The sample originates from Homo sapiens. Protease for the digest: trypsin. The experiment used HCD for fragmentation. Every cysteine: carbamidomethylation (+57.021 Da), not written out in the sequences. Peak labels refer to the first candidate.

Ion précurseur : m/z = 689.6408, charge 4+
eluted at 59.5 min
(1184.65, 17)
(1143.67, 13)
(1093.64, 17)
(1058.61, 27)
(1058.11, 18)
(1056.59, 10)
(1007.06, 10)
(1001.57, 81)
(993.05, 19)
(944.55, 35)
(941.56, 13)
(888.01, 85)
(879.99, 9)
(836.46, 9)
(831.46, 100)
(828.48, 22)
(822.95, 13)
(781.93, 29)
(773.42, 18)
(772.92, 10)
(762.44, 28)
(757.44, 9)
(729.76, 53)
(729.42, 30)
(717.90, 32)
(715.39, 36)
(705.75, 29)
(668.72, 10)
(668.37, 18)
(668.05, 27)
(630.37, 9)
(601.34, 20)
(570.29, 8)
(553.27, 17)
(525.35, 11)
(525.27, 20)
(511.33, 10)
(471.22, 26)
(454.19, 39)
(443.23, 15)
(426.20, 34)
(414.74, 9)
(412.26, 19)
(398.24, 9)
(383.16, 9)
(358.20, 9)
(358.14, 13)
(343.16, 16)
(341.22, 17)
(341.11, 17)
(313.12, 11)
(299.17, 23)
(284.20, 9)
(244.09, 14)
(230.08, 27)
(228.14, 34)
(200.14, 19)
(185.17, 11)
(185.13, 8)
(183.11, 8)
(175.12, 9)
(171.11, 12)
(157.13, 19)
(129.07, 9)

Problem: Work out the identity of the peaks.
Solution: 129.07: b2 | 157.13: internal AI-CO | 171.11: internal VA | 175.12: y1 | 185.13: internal AI | 200.14: internal NL-CO | 228.14: internal NL | 230.08: internal DN | 244.09: b3 | 284.20: internal LVA | 299.17: internal AIN | 341.11: b4-NH3 | 341.22: internal INL | 343.16: internal DNL | 358.14: b4 | 358.20: y7++ | 398.24: internal NLVA | 412.26: internal AINL | 414.74: y8++ | 443.23: a5 | 454.19: b5-NH3 | 471.22: b5 | 553.27: b6-NH3 | 570.29: b6 | 601.34: y6 | 668.05: y18+++ | 705.75: y19+++ | 715.39: y7 | 717.90: y13++ | 729.42: y20+++ | 729.76: y20+++ M+1 | 762.44: y21+++ | 772.92: y14-H2O++ | 773.42: y14-NH3++ | 781.93: y14++ | 822.95: y15-NH3++ | 828.48: y8 | 831.46: y15++ | 888.01: y16++ | 941.56: y9 | 944.55: y17++ | 993.05: y18-NH3++ | 1001.57: y18++ | 1056.59: y10 | 1058.11: y19++ | 1058.61: y19++ M+1 | 1093.64: y20++ | 1184.65: y11

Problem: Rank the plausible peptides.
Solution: GADNLVAINLIVQHIQDILNGGPSKR
Match probability: 0.99
Other candidates: none

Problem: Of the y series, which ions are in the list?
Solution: y1, y6, y7, y8, y9, y10, y11, y13, y14, y15, y16, y17, y18, y19, y20 and y21.

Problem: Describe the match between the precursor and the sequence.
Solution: With a calculated m/z of 689.6358, the error comes to +7.3 ppm.

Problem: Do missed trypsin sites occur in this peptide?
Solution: 1: after K25.